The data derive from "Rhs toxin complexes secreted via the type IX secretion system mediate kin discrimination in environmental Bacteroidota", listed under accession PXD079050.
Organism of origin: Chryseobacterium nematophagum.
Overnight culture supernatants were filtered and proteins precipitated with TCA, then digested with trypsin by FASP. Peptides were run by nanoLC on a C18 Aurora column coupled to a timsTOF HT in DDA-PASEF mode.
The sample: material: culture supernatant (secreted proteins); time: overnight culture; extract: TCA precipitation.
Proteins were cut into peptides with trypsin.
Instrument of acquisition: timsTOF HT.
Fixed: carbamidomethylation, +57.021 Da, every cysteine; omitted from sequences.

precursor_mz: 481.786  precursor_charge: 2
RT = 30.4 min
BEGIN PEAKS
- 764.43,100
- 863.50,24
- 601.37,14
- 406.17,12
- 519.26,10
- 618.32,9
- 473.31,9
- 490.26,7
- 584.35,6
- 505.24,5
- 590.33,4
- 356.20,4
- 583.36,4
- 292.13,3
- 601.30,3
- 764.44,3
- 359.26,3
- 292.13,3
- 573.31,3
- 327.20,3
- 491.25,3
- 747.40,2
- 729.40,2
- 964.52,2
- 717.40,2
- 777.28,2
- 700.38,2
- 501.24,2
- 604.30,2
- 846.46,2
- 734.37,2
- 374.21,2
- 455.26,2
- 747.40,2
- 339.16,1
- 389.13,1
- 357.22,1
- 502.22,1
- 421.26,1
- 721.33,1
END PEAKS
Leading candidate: VVYQNLVK
Confidence: confident, 99%
Could also be: none close
PTMs: none; Calculated monoisotopic mass: 961.5597 Da; Explained intensity: 79%; Cleavages seen: 6 of 7; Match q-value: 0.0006; Protein match: 2,3-bisphosphoglycerate-independent phosphoglycerate mutase (gpmI, A0A3M7LCH8); Organism: Chryseobacterium nematophagum; Precursor neutral mass: 961.557 Da
What each peak is:
m/z 359.26: y3
m/z 473.31: y4
m/z 601.37: y5
m/z 764.43: y6
m/z 863.50: y7
m/z 490.26: b4
m/z 604.30: b5
m/z 717.40: b6
m/z 584.35: y5-NH3
m/z 747.40: y6-NH3
m/z 846.46: y7-NH3
m/z 700.38: b6-NH3
m/z 292.13: int. YQ
m/z 327.20: int. NLV
m/z 406.17: int. YQN
m/z 455.26: int. QNLV
m/z 505.24: int. VYQN
m/z 519.26: int. YQNL